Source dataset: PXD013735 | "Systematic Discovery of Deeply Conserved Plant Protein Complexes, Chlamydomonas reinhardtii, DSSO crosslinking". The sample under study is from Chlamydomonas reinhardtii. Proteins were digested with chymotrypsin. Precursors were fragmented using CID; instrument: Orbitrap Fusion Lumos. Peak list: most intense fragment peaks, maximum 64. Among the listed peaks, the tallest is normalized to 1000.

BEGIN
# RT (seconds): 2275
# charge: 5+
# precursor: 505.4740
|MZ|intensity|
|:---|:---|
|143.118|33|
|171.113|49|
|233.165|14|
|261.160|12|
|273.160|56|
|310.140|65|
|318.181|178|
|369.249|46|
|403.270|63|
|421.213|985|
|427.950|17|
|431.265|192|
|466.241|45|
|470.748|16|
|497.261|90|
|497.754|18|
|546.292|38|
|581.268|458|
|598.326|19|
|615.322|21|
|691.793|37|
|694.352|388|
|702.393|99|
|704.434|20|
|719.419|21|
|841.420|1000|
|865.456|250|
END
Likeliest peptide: APNRVSAASLLDVSTTTDKKGKTY 60%; alternatively another sequence or form 40%
Precursor neutral mass: 2522.334 Da
Peak labels: 615.32: y11 2+, 598.33: b12 2+